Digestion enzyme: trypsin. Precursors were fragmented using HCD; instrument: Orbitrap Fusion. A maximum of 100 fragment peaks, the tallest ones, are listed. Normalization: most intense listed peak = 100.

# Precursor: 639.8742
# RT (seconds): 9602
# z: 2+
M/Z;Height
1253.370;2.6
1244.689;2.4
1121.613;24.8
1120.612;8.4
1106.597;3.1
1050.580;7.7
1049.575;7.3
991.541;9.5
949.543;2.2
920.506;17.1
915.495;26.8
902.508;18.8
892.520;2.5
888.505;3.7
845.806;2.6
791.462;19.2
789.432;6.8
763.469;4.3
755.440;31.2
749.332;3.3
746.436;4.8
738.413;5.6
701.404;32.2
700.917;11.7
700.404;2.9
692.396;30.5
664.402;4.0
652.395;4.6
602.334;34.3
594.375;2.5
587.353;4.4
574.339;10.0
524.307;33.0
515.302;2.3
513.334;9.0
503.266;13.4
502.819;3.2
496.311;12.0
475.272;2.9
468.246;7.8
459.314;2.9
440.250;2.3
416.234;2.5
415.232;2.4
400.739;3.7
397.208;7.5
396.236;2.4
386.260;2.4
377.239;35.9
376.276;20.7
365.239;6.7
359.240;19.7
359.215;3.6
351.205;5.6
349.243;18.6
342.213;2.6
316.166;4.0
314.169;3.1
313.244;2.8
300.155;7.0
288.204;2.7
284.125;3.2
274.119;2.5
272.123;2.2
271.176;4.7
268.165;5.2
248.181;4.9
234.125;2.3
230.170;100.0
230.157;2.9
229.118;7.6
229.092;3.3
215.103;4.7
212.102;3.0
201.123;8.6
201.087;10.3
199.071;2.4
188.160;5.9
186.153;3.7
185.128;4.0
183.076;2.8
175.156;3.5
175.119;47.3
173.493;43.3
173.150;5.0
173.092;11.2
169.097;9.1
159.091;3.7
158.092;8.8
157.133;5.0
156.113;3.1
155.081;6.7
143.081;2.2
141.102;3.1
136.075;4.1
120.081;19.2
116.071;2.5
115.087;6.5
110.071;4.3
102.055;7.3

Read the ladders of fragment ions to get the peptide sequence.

Precursor m/z = 639.8742, charge = 2+, neutral mass = 1277.734 Da.

y series, reading in from the C-terminus, initial value water plus a proton (19.018):
y1 175.119: +156.101 = R
y2 288.204: +113.085 = L/I
y3 359.240: +71.036 = A
y5 587.353: +228.113 = a mass that would fit D + L/I, or E + V, or M + P
y7 755.440: +168.087 = a mass that would fit A + P
y8 902.508: +147.068 = F
Intact peptide (MH+) less the final y ion: 376.23 = F with the terminal +229.16

b ladder as read from the N-terminus, with a proton (1.007) as the base:
b1 377.239: +376.232 = F with the terminal +229.16
b2 524.307: +147.068 = F
b4 692.396: +168.089 = a mass that would fit A + P
b5 791.462: +99.066 = V
b6 920.506: +129.044 = E
b7 991.541: +71.035 = A
From the end of the b ladder to the whole peptide (MH+, less water): 269.19 = a mass that would fit L/I + R

Putting the steps together: [TMT6plex]-FF[168.089]VEALR. This is not a full sequence. L = Leu or Ile.

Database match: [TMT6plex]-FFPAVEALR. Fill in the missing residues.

168.089 = PA (calculated 168.090)
The peptide's calculated mass is 1277.733 Da.

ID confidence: 0.99
Annotation: 230.17 [intact tag] | 175.12 [y1] | 377.24 [b1] | 524.31 [b2] | 755.44 [y7] | 692.40 [b4] | 359.24 [y3] | 120.08 [imm. F] | 791.46 [b5] | 902.51 [y8] | 349.24 [a1] | 920.51 [b6] | 496.31 [a2] | 991.54 [b7] | 158.09 [y1-NH3] | 468.25 [int PAVEA] | 397.21 [int PAVE] | 102.06 [imm. E] | 300.16 [int AVE] | 738.41 [y7-NH3] | 268.17 [int PAV] | 271.18 [y2-NH3] | 587.35 [y5] | 763.47 [a5] | 664.40 [a4] | 316.17 [int FPA] | 314.17 [int EAL] | 288.20 [y2] | 342.21 [y3-NH3] | 415.23 [int FPAV]